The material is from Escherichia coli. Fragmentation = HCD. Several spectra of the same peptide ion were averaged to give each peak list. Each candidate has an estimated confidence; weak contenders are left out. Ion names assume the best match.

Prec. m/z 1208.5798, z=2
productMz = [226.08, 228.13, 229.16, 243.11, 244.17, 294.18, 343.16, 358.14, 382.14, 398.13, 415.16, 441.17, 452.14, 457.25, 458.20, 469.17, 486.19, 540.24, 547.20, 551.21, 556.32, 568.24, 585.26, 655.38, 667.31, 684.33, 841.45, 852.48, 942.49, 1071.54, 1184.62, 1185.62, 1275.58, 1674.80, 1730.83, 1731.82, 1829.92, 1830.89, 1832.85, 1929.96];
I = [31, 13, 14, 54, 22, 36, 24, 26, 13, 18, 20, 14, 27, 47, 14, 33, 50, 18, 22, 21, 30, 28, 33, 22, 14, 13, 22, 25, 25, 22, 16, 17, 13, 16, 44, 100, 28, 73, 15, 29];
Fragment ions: y2 (294.18), y3 (457.25), y4 (556.32), y5 (655.38), y7 (841.45), y8 (942.49), y9 (1071.54), y10 (1184.62), b2 (243.11), b3 (358.14), b4 (415.16), b5 (486.19), b6 (585.26), b7 (684.33), b2-NH3 (226.08), b4-NH3 (398.13), b5-NH3 (469.17), b6-NH3 (568.24), b7-NH3 (667.31), a5 (458.20), int(GAV) (228.13), int(DGAV) (343.16), y10 iso1 (1185.62)
Best hit: NQDGAVVGCTALCIETGEVVYFK (confident)
PTMs: none
Formula: C105H166N26O35S2
Backbone bonds with an ion: 14 of 22
Taxon: Escherichia coli
Stretches of unproven order: N1-Q2, G8-C13, G17-E18, F22-K23